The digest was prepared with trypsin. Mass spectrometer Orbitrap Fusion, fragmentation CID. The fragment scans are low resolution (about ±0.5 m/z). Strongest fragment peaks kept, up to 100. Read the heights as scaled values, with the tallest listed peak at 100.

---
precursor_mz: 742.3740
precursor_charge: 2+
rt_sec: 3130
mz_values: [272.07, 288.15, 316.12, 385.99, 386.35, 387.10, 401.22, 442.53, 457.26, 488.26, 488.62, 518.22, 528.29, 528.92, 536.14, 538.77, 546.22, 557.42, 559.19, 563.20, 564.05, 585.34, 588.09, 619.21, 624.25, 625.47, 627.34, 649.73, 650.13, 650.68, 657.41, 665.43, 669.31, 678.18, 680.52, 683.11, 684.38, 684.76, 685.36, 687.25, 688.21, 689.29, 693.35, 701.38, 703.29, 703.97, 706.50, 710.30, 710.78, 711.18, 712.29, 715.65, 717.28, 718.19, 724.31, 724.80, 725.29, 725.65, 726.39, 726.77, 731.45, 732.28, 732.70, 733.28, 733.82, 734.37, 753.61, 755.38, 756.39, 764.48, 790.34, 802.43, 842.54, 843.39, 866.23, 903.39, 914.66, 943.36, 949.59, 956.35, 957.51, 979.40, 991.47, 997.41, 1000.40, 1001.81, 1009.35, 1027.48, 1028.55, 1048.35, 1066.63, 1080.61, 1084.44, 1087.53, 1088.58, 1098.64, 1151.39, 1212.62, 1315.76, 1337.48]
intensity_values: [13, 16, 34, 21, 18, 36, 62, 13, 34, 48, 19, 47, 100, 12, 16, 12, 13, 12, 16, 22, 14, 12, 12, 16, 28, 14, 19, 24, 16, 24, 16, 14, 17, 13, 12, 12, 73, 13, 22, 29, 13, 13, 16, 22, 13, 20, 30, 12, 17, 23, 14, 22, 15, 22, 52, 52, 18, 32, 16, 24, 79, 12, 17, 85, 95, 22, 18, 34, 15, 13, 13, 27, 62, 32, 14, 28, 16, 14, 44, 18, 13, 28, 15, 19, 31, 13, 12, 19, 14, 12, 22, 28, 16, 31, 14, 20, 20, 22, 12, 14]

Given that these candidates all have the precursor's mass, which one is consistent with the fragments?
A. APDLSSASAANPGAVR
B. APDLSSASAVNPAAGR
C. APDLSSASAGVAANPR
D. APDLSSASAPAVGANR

C, namely APDLSSASAGVAANPR. Matches (b and y ions) = 8 for A, 9 for B, 16 for C and 8 for D.

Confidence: 0.99
Peak identities: {"y2": 272.07, "y3": 386.35, "y4": 457.26, "y5": 528.29, "b7-H2O": 624.25, "y6": 627.34, "y7": 684.38, "prec-H2O++": 733.28, "y8": 755.38, "y8 isotope": 756.39, "y9": 842.54, "y9 isotope": 843.39, "y11": 1000.40, "b12": 1027.48, "b12 isotope": 1028.55, "b13-H2O": 1080.61, "y12": 1087.53, "y12 isotope": 1088.58, "b13": 1098.64, "b14": 1212.62, "y14": 1315.76}